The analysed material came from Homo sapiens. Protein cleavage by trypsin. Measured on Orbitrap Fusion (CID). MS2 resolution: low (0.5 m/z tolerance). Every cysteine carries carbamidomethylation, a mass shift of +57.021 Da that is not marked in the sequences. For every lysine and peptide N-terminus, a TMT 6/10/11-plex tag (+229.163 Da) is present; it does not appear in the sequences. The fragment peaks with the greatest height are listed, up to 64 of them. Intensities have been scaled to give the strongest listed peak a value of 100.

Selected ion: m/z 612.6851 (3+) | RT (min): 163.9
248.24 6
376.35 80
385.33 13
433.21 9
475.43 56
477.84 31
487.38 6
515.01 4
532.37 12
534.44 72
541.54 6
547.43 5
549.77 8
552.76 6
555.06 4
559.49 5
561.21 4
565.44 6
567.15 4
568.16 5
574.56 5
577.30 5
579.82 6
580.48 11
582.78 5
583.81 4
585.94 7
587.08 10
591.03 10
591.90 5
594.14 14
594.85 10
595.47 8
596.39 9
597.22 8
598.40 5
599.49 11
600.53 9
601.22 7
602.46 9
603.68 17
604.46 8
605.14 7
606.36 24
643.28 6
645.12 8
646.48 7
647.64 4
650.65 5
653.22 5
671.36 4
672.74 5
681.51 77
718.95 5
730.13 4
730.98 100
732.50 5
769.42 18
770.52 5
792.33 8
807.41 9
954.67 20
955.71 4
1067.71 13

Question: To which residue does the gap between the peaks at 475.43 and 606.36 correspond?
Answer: Taking the difference yields 130.93, in agreement with methionine (M), residue mass 131.04.

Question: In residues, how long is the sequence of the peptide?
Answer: 11 amino acid residues.

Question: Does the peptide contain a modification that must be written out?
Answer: The answer is no.

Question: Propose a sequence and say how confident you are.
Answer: {"ETLAYFIYMVK": "99%"}

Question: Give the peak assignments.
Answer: 376.35 y1 | 385.33 y4++ | 475.43 y2 | 477.84 b6++ | 534.44 b7++ | 606.36 y3 | 681.51 b9++ | 730.98 b10++ | 769.42 y4 | 770.52 y4 isotope | 807.41 b5 | 954.67 b6 | 955.71 b6 isotope | 1067.71 b7

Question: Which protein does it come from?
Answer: Histone deacetylase complex subunit SAP30L (SAP30L, Q9HAJ7), residues 156 to 166.

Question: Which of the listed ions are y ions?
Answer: y1, y2, y3 and y4.